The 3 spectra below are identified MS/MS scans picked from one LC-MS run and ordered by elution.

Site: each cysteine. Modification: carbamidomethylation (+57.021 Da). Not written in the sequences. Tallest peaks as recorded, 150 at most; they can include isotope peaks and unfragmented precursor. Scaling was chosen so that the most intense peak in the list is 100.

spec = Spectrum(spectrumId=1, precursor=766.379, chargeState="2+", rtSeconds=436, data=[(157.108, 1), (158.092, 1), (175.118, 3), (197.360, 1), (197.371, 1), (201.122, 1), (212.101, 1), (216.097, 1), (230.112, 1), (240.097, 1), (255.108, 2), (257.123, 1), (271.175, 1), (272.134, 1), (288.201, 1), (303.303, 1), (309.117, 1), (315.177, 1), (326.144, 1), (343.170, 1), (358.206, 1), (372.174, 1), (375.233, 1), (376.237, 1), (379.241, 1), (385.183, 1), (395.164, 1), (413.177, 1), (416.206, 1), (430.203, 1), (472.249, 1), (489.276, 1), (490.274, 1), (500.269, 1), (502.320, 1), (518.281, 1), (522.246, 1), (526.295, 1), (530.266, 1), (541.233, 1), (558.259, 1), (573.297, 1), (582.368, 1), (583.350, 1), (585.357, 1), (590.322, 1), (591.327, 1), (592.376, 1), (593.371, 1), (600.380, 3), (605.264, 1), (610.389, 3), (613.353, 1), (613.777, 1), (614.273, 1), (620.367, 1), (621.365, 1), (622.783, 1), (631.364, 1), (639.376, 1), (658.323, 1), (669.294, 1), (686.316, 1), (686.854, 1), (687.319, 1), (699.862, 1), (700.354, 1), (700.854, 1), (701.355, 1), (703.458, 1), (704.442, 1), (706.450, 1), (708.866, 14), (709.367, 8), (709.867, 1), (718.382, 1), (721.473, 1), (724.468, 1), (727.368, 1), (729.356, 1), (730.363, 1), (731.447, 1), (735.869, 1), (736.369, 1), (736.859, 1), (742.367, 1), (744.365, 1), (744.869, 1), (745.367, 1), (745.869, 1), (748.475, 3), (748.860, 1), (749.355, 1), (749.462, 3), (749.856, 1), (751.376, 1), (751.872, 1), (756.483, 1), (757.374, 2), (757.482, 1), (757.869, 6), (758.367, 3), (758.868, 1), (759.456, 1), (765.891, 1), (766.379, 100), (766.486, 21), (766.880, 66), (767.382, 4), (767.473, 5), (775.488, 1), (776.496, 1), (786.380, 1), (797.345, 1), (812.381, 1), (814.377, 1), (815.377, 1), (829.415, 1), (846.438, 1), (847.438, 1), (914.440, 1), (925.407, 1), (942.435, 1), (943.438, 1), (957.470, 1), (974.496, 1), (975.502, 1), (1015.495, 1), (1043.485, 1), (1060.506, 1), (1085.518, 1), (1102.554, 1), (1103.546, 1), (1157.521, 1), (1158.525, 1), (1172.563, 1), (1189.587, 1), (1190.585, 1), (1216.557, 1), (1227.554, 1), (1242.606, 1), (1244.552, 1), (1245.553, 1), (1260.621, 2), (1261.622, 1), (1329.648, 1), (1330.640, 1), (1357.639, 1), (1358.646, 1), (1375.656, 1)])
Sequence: DRASQQQQTNSIR
Confidence in the match: 99%
Explained peaks: 157.108 = y_1-H2O; 158.092 = y_1-NH3; 175.118 = y_1; 201.122 = internal SI; 212.101 = internal QT-H2O; 216.097 = internal SQ; 230.112 = internal QT; 255.108 = b_2-NH3; 257.123 = internal QQ; 271.175 = y_2-NH3; 272.134 = b_2; 288.201 = y_2; 315.177 = a_3; 326.144 = b_3-NH3; 343.170 = b_3; 358.206 = y_3-NH3; 375.233 = y_3; 376.237 = y_3 isotope; 385.183 = internal QQQ; 413.177 = b_4-NH3; 430.203 = b_4; 472.249 = y_4-NH3; 489.276 = y_4; 522.246 = b_9²⁺; 530.266 = a_5; 541.233 = b_5-NH3; 558.259 = b_5; 573.297 = y_5-NH3; 590.322 = y_5; 591.327 = y_5 isotope; 613.777 = b_11-H2O²⁺; 622.783 = b_11²⁺; 658.323 = a_6; 669.294 = b_6-NH3; 686.316 = b_6; 687.319 = b_6 isotope; 699.862 = y_12-H2O²⁺; 700.354 = y_12-NH3²⁺; 700.854 = y_12-NH3²⁺ isotope; 701.355 = y_12-NH3²⁺ 2nd isotope; 708.866 = y_12²⁺; 709.367 = y_12²⁺ isotope; 709.867 = y_12²⁺ 2nd isotope; 718.382 = y_6; 757.374 = precursor-H2O²⁺; 757.869 = precursor-NH3²⁺; 758.367 = precursor-NH3²⁺ isotope; 758.868 = precursor-NH3²⁺ 2nd isotope; 766.379 = precursor²⁺; 766.880 = precursor²⁺ isotope; 767.382 = precursor²⁺ 2nd isotope; 786.380 = a_7; 797.345 = b_7-NH3; 814.377 = b_7; 815.377 = b_7 isotope; 829.415 = y_7-NH3; 846.438 = y_7; 847.438 = y_7 isotope; 914.440 = a_8; 925.407 = b_8-NH3; 942.435 = b_8; 943.438 = b_8 isotope; 957.470 = y_8-NH3; 974.496 = y_8; 975.502 = y_8 isotope; 1043.485 = b_9; 1085.518 = y_9-NH3; 1102.554 = y_9; 1157.521 = b_10; 1158.525 = b_10 isotope; 1172.563 = y_10-NH3; 1189.587 = y_10; 1190.585 = y_10 isotope; 1216.557 = a_11; 1242.606 = y_11-H2O; 1244.552 = b_11; 1245.553 = b_11 isotope; 1260.621 = y_11; 1261.622 = y_11 isotope; 1329.648 = a_12; 1330.640 = a_12 isotope; 1357.639 = b_12; 1358.646 = b_12 isotope

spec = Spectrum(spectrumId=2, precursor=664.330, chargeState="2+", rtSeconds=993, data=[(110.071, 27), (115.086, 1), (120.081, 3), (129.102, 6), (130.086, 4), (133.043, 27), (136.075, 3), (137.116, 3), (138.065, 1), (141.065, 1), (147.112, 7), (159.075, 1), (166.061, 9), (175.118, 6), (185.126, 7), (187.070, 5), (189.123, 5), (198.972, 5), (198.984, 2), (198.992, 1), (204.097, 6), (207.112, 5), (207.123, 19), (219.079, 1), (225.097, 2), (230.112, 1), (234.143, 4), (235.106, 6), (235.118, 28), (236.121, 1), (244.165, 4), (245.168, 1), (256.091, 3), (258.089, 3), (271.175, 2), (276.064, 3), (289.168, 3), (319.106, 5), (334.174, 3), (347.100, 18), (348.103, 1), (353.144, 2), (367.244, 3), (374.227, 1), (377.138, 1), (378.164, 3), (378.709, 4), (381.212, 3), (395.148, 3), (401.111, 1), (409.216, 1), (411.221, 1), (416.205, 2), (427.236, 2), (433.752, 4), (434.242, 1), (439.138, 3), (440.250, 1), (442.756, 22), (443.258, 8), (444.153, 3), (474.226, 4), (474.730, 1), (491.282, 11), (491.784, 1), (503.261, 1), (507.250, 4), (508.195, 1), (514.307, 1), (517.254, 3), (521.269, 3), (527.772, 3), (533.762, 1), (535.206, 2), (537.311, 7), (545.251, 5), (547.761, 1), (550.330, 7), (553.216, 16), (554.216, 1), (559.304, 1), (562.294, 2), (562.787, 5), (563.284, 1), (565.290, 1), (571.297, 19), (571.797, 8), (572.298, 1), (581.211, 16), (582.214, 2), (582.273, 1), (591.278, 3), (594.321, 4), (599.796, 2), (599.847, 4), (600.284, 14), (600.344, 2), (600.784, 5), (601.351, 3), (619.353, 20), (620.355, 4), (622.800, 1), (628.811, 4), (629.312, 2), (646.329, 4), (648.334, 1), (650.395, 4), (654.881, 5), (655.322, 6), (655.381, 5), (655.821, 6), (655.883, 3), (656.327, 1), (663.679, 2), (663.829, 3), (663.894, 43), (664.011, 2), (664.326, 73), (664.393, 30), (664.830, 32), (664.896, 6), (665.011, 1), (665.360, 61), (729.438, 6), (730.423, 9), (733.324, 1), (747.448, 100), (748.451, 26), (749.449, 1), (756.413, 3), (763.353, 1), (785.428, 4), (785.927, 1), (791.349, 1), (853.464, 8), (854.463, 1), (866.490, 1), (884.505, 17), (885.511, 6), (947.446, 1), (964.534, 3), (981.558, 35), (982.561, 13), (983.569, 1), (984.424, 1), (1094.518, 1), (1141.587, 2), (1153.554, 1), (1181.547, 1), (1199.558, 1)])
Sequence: ADCPHPIRFSK
Confidence in the match: 99%
Explained peaks: 110.071 = imm(H); 120.081 = imm(F); 129.102 = y_1-H2O; 130.086 = y_1-NH3; 133.043 = imm(C(cam)); 147.112 = y_1; 159.075 = a_2; 187.070 = b_2; 207.112 = internal FS-CO; 207.123 = internal PH-CO; 234.143 = y_2; 235.106 = internal FS; 235.118 = internal PH; 236.121 = internal PH isotope; 258.089 = internal CP; 276.064 = internal DC; 319.106 = a_3; 347.100 = b_3; 348.103 = b_3 isotope; 367.244 = internal PIR; 374.227 = y_6²⁺; 381.212 = y_3; 395.148 = internal CPH; 433.752 = y_7-H2O²⁺; 434.242 = y_7-NH3²⁺; 442.756 = y_7²⁺; 443.258 = y_7²⁺ isotope; 444.153 = b_4; 474.226 = b_8²⁺; 474.730 = b_8²⁺ isotope; 491.282 = y_8²⁺; 491.784 = y_8²⁺ isotope; 514.307 = internal PIRF; 537.311 = y_4; 547.761 = b_9²⁺; 553.216 = a_5; 554.216 = a_5 isotope; 562.294 = y_9-H2O²⁺; 562.787 = y_9-NH3²⁺; 563.284 = y_9-NH3²⁺ isotope; 571.297 = y_9²⁺; 571.797 = y_9²⁺ isotope; 572.298 = y_9²⁺ 2nd isotope; 581.211 = b_5; 582.214 = b_5 isotope; 582.273 = b_10-H2O²⁺; 591.278 = b_10²⁺; 601.351 = internal PHPIR; 628.811 = y_10²⁺; 629.312 = y_10²⁺ isotope; 650.395 = y_5; 655.322 = precursor-H2O²⁺; 655.821 = precursor-NH3²⁺; 656.327 = precursor-NH3²⁺ isotope; 664.326 = precursor²⁺; 664.830 = precursor²⁺ isotope; 729.438 = y_6-H2O; 730.423 = y_6-NH3; 747.448 = y_6; 748.451 = y_6 isotope; 749.449 = y_6 2nd isotope; 763.353 = a_7; 791.349 = b_7; 866.490 = y_7-H2O; 884.505 = y_7; 885.511 = y_7 isotope; 947.446 = b_8; 964.534 = y_8-NH3; 981.558 = y_8; 982.561 = y_8 isotope; 983.569 = y_8 2nd isotope; 1094.518 = b_9; 1141.587 = y_9; 1153.554 = a_10; 1181.547 = b_10

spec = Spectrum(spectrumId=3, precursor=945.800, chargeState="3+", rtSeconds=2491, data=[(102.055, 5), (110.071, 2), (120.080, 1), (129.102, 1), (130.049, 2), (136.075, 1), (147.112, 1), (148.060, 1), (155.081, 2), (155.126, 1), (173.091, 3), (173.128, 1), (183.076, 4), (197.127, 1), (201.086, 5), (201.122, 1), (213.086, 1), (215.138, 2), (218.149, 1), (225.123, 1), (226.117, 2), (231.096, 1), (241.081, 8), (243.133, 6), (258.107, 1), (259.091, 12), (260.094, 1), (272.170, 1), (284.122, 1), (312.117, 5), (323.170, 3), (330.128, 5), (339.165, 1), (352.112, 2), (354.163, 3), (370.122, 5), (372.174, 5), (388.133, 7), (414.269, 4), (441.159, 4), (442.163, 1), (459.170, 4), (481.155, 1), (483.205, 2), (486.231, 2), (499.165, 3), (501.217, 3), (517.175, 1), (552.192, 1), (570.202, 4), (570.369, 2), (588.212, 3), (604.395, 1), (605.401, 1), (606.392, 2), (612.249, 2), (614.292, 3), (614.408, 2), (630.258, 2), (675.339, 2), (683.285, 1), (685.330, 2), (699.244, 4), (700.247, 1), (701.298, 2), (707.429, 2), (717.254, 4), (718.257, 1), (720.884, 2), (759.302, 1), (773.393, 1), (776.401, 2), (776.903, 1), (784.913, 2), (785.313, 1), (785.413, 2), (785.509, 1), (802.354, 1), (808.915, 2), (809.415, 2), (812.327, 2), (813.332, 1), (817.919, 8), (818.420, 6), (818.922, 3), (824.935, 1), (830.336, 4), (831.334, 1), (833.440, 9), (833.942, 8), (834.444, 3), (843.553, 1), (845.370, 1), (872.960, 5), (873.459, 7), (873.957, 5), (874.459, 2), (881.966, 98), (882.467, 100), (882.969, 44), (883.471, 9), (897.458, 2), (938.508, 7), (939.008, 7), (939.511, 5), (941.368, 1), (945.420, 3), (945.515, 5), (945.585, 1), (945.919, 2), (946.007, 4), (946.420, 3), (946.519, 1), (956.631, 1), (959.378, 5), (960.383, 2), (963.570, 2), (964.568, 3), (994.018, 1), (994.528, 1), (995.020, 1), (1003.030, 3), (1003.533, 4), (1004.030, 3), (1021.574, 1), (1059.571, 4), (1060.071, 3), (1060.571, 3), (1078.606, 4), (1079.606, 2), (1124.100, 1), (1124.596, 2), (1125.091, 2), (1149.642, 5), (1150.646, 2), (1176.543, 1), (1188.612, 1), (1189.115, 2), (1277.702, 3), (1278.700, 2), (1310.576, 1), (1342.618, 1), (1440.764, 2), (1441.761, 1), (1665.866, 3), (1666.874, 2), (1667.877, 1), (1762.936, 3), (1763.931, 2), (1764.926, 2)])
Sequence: EAEEEELEIPPQYQAGGSGIHRPVAK at M+1
Confidence in the match: 90%
Explained peaks: 102.055 = a_1; 110.071 = imm(H); 129.102 = y_1-H2O; 136.075 = imm(Y); 147.112 = y_1; 173.091 = a_2; 183.076 = b_2-H2O; 197.127 = internal PV; 201.086 = b_2; 201.122 = y_2-NH3; 215.138 = internal EL-CO; 218.149 = y_2; 225.123 = internal EL-H2O; 226.117 = internal PQ; 231.096 = internal EE-CO; 241.081 = internal EE-H2O; 243.133 = internal EL; 259.091 = internal EE; 260.094 = internal EE isotope; 312.117 = b_3-H2O; 323.170 = internal PPQ; 330.128 = b_3; 354.163 = internal EEL-H2O; 370.122 = internal EEE-H2O; 372.174 = internal EEL; 388.133 = internal EEE; 414.269 = y_4; 441.159 = b_4-H2O; 442.163 = b_4-H2O isotope; 459.170 = b_4; 486.231 = internal PPQY; 501.217 = internal EEEL; 517.175 = internal EEEE; 570.202 = b_5-H2O; 570.369 = y_5; 588.212 = b_5; 614.292 = internal PPQYQ; 685.330 = internal PPQYQA; 699.244 = b_6-H2O; 700.247 = b_6-H2O isotope; 707.429 = y_6; 717.254 = b_6; 718.257 = b_6 isotope; 720.884 = y_14²⁺; 776.401 = y_15-NH3²⁺; 776.903 = y_15-NH3²⁺ isotope; 784.913 = y_15²⁺; 785.413 = y_15²⁺ isotope; 812.327 = b_7-H2O; 813.332 = b_7-H2O isotope; 830.336 = b_7; 831.334 = b_7 isotope; 833.440 = y_16²⁺; 833.942 = y_16²⁺ isotope; 834.444 = y_16²⁺ 2nd isotope; 872.960 = y_17-H2O²⁺; 873.459 = y_17-NH3²⁺; 873.957 = y_17-NH3²⁺ isotope; 874.459 = y_17-NH3²⁺ 2nd isotope; 881.966 = y_17²⁺; 882.467 = y_17²⁺ isotope; 882.969 = y_17²⁺ 2nd isotope; 883.471 = y_17²⁺ 3rd isotope; 938.508 = y_18²⁺; 939.008 = y_18²⁺ isotope; 939.511 = y_18²⁺ 2nd isotope; 941.368 = b_8-H2O; 959.378 = b_8; 960.383 = b_8 isotope; 964.568 = y_9; 994.018 = y_19-H2O²⁺; 994.528 = y_19-H2O²⁺ isotope; 1003.030 = y_19²⁺; 1003.533 = y_19²⁺ isotope; 1004.030 = y_19²⁺ 2nd isotope; 1059.571 = y_20²⁺; 1060.071 = y_20²⁺ isotope; 1060.571 = y_20²⁺ 2nd isotope; 1078.606 = y_11; 1079.606 = y_11 isotope; 1124.100 = y_21²⁺; 1124.596 = y_21²⁺ isotope; 1125.091 = y_21²⁺ 2nd isotope; 1149.642 = y_12; 1150.646 = y_12 isotope; 1188.612 = y_22²⁺; 1189.115 = y_22²⁺ isotope; 1277.702 = y_13; 1278.700 = y_13 isotope; 1440.764 = y_14; 1441.761 = y_14 isotope; 1665.866 = y_16; 1666.874 = y_16 isotope; 1667.877 = y_16 2nd isotope; 1762.936 = y_17; 1763.931 = y_17 isotope; 1764.926 = y_17 2nd isotope

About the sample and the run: The material is from Homo sapiens. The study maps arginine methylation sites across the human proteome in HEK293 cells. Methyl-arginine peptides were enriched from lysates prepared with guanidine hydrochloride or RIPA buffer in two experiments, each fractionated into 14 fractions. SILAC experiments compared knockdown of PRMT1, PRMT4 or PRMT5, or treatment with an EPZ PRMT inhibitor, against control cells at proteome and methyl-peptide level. Sample details: strain: HEK293; material: cells; extract: total proteome; method: SILAC labelling; fraction: 10. Enzyme used for proteolysis: trypsin. Which fragmentation method? HCD.